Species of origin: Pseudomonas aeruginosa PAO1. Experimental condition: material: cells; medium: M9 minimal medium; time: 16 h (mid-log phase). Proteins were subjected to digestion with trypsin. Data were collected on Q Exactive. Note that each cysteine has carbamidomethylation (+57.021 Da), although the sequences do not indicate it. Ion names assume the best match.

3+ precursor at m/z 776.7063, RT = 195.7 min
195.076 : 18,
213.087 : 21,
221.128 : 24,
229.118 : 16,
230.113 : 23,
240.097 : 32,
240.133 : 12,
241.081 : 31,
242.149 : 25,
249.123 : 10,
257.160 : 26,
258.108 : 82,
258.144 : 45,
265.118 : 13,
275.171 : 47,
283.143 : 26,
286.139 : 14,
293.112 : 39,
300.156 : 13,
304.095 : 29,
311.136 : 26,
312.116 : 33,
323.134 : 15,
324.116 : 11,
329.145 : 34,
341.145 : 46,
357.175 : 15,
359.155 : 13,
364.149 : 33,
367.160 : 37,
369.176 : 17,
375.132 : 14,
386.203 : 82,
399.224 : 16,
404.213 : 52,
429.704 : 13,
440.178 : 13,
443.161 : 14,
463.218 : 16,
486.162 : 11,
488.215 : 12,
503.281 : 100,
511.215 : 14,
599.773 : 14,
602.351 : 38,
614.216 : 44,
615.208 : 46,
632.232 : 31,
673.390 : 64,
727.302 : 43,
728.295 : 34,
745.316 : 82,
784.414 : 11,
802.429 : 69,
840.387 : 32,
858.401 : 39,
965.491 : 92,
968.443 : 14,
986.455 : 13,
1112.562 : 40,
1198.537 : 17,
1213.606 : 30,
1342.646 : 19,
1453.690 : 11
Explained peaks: 275.171 is y2, 404.213 is y3, 503.281 is y4, 602.351 is y5, 673.390 is y6, 802.429 is y7, 965.491 is y8, 1112.562 is y9, 1213.606 is y10, 1342.646 is y11, 258.108 is b2, 329.145 is b3, 632.232 is b6, 745.316 is b7, 858.401 is b8, 986.455 is b9, 257.160 is y2-18, 258.144 is y2-17, 386.203 is y3-18, 784.414 is y7-18, 1453.690 is y12-17, 240.097 is b2-18, 241.081 is b2-17, 311.136 is b3-18, 312.116 is b3-17, 443.161 is b4-17, 614.216 is b6-18, 615.208 is b6-17, 727.302 is b7-18, 728.295 is b7-17, 840.387 is b8-18, 968.443 is b9-18, 1198.537 is b11-18, 230.113 is a2, 221.128 is internal-TF-28, 229.118 is internal-DL, 242.149 is internal-IQ, 249.123 is internal-TF, 265.118 is internal-YE-28, 286.139 is internal-GDL, 293.112 is internal-YE, 300.156 is internal-EAV, 304.095 is internal-MGD, 341.145 is internal-QET-18, 357.175 is internal-VEQ, 359.155 is internal-QET, 364.149 is internal-YEA, 375.132 is internal-AMGD, 399.224 is internal-GDLI, 440.178 is internal-FYE, 463.218 is internal-YEAV, 511.215 is internal-FYEA
What it could be:
1. QEAMGDLIQETFYEAVVEQK (very strong)
Formula: C102H158N24O36S
Calculated mass: 2327.0991 Da
Error: -0.9 ppm
Backbone bonds with an ion: 15 of 19
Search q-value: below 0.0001
Protein match: Trigger factor (tig, Q9I2U2)
Measured neutral mass: 2327.097 Da
Order not fixed by the main ion series: Q1-E2, M4-D6, Q19-K20